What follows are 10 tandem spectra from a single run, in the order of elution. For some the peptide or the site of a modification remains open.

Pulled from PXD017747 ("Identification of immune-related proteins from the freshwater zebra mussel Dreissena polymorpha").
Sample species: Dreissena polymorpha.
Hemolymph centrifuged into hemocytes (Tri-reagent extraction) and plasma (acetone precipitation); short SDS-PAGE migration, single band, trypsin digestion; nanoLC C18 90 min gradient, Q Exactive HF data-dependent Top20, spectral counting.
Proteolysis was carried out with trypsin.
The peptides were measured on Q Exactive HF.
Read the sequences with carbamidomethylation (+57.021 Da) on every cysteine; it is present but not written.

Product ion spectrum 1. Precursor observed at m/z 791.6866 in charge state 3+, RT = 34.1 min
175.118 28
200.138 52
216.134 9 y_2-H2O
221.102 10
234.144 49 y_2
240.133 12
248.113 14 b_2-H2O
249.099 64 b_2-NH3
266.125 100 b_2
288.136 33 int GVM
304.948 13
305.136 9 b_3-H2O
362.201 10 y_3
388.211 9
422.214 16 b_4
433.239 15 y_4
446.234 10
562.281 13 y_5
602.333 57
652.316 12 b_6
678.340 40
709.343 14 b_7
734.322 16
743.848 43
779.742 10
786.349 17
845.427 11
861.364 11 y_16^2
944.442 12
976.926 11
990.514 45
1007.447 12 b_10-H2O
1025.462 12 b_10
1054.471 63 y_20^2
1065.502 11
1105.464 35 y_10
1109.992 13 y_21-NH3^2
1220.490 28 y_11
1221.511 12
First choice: HQGVMVGMGQKDSYVGDEAQSK, carrying a sodium ion in place of a proton (+21.982 Da) at an undetermined site
Probability: 0.90

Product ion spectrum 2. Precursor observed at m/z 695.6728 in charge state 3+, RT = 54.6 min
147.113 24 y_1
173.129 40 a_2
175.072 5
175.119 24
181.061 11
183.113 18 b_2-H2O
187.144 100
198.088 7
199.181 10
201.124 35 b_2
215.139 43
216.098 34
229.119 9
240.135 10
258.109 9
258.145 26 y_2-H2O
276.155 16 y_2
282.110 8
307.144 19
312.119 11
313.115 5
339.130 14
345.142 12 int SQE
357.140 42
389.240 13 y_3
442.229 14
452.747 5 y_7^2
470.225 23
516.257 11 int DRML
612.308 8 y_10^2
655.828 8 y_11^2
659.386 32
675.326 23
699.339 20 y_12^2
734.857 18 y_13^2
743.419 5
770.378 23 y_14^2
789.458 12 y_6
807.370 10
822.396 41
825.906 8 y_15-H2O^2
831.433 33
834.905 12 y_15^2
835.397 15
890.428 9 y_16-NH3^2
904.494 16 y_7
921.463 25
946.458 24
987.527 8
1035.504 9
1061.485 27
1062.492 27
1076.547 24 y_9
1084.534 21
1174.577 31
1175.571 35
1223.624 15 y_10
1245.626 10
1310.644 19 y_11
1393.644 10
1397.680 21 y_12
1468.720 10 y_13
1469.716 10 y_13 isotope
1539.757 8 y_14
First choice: LSSQEAASSFGDDRMLIEK selected as M+1
Probability: 0.99

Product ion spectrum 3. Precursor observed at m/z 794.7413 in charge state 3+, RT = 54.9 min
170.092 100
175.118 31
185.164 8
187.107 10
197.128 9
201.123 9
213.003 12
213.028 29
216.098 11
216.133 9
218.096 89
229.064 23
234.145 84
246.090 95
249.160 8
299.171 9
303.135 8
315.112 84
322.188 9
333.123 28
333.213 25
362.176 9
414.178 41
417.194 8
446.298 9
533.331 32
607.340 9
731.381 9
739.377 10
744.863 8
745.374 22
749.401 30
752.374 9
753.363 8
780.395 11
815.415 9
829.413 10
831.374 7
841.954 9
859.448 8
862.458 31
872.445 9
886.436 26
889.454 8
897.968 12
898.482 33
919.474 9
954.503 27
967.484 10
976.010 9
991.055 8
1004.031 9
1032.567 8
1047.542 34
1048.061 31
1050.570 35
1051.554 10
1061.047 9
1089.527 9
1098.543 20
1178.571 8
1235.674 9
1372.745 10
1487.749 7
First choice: not identified

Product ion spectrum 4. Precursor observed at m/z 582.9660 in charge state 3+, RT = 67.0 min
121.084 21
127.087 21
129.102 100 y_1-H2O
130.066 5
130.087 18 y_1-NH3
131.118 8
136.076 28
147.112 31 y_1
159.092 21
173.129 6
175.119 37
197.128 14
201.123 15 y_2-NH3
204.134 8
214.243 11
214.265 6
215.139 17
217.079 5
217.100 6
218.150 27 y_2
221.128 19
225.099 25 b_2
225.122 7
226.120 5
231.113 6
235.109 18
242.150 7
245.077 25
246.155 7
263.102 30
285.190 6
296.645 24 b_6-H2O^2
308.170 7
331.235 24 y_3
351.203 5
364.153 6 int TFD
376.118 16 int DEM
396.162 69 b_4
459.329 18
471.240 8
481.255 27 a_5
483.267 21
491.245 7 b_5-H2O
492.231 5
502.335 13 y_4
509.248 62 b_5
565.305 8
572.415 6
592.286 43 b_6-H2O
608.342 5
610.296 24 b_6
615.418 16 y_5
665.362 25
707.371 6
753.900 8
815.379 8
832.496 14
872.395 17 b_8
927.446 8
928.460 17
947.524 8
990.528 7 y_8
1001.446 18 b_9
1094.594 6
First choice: HSGNITFDEMIK[Carbamyl]IAK
Probability: 0.90

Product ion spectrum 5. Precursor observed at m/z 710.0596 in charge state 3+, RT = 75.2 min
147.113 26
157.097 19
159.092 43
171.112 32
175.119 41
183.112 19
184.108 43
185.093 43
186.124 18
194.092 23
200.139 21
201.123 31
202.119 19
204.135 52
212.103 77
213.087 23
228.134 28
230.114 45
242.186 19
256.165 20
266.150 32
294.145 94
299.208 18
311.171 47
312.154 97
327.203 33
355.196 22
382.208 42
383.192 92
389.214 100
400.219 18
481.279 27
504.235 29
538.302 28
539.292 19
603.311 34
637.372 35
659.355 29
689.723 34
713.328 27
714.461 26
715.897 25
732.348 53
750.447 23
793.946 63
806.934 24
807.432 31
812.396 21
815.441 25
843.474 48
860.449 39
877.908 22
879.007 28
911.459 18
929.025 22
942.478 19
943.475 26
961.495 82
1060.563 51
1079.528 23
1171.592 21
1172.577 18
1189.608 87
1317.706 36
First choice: no confident match

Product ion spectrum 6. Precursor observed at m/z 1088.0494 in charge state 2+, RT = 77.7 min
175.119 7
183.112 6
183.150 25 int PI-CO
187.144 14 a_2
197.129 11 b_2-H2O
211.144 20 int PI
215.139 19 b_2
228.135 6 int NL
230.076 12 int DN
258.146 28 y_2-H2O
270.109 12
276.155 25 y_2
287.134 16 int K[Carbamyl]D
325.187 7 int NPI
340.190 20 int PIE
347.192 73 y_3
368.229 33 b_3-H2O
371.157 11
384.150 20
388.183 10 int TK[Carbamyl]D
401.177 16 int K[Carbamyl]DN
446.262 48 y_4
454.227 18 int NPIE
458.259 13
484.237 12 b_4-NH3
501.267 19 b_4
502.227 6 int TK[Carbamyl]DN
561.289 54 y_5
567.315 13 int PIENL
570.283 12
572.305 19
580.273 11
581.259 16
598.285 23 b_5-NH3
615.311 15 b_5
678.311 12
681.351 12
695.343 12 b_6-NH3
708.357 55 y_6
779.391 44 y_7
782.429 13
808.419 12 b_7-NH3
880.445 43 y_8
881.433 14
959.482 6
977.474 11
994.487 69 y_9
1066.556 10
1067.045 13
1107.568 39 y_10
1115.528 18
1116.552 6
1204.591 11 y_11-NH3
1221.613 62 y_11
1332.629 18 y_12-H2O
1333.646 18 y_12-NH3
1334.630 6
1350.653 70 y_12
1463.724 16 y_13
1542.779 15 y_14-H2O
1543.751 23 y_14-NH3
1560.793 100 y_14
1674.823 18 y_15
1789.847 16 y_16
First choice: LTK[Carbamyl]DNPIENLNTAFDVAEK
Probability: 0.90

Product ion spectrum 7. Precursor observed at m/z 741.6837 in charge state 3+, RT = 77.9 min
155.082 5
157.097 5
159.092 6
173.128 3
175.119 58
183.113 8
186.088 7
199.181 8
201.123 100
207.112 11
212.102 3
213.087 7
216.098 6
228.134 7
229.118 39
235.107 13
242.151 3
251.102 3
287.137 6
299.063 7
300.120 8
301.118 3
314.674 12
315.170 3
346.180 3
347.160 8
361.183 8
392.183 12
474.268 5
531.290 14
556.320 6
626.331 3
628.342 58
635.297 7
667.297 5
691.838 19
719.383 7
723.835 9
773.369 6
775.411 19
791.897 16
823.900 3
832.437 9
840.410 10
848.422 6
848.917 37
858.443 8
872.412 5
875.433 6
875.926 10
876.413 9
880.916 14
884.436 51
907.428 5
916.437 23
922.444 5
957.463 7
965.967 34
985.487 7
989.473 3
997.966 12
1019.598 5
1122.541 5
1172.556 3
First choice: no peptide assigned

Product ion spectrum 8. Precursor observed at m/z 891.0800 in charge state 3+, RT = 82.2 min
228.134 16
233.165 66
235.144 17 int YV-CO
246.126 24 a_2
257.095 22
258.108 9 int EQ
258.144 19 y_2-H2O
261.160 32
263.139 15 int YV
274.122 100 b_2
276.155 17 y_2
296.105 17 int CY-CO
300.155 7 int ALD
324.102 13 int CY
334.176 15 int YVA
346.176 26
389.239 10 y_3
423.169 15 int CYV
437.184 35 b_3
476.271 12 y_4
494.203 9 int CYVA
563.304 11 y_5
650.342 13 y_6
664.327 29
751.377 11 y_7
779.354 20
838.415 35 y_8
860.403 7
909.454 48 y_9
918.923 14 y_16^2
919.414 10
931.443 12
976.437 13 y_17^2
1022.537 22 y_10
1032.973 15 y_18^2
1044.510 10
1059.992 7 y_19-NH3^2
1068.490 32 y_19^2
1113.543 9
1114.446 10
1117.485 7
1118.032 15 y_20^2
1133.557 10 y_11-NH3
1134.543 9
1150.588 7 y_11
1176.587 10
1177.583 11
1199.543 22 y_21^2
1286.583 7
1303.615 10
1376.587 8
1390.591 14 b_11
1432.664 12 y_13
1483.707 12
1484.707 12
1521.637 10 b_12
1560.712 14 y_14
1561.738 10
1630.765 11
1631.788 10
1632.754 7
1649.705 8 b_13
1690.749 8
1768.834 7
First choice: LCYVALDFEQEMQIASTSSSLEK with a sodium ion in place of a proton (+21.982 Da) (unlocalised)
Probability: 0.90

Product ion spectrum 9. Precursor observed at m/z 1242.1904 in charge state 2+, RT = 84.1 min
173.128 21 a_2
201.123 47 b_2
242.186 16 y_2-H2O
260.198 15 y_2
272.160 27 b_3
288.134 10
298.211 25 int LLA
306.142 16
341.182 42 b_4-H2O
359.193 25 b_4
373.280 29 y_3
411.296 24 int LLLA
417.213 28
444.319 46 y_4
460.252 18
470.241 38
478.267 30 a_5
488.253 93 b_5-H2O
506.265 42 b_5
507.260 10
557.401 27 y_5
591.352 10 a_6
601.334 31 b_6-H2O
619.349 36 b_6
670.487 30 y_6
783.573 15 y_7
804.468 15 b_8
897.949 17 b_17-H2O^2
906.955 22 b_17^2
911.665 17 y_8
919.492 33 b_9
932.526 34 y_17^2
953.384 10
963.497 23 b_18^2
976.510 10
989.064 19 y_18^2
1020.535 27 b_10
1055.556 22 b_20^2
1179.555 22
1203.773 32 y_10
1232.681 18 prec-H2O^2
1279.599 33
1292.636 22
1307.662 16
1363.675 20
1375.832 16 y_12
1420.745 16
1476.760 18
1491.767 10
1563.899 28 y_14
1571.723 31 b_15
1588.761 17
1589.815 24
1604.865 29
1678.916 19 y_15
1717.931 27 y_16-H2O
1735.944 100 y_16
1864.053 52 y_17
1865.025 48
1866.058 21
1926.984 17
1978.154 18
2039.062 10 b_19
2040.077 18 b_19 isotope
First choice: SLASFIKGDTSGDYEKLLLALIK selected as M+1
Probability: 0.99

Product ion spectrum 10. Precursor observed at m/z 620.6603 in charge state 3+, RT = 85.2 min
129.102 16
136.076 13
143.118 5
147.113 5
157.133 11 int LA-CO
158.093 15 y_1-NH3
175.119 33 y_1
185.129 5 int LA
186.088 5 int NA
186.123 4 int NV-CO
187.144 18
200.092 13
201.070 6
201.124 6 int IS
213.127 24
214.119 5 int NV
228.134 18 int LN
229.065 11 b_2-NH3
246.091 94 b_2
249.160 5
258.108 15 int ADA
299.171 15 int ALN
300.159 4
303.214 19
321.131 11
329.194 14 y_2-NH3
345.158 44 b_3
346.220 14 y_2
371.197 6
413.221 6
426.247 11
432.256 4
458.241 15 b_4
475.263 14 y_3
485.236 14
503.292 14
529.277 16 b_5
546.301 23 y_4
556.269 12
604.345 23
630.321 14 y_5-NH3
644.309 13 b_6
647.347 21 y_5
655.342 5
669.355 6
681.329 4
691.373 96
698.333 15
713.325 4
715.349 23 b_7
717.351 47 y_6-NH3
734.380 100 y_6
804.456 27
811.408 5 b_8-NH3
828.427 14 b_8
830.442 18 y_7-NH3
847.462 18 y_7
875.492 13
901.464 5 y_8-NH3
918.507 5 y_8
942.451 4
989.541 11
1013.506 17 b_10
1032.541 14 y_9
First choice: MNVLADALNAISTAEK[Carbamyl]R
Probability: 0.90